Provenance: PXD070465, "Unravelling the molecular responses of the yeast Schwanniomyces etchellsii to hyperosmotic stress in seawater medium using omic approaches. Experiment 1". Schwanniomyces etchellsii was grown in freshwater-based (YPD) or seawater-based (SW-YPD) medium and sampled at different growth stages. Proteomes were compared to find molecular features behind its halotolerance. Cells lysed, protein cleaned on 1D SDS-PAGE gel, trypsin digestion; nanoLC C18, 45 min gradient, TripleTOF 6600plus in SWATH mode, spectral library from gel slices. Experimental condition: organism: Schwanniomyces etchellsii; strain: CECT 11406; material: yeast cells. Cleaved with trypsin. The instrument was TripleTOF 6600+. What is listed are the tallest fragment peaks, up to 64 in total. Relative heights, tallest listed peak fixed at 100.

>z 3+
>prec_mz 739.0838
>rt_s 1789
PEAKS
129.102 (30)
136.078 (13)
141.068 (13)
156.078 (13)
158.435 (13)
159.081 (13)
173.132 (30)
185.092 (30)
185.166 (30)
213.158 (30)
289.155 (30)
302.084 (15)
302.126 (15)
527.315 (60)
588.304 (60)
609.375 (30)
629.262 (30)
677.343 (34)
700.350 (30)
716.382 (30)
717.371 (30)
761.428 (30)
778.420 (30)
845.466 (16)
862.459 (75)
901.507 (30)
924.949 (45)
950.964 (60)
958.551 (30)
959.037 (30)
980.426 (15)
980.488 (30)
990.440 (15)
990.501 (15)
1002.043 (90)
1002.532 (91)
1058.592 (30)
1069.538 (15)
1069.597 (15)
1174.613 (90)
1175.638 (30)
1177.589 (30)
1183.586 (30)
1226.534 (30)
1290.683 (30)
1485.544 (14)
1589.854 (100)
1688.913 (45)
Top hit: VLSNLVSSLKPSSLLSC[+57.0215]SVPK
Estimated confidence: 0.90
Mods: carbamidomethylation on C17; Chemical formula: C97H171N25O31S; Mass error: +0.1 ppm; Matched intensity: 33%; Bond coverage: 6 of 20
Peaks accounted for:
- 129.102: y1-H2O
- 185.166: a2
- 213.158: b2
- 527.315: b5
- 901.507: y17++
- 1002.043: y19++
- 1058.592: y20++
- 1174.613: y11
- 1589.854: y15
- 1688.913: y16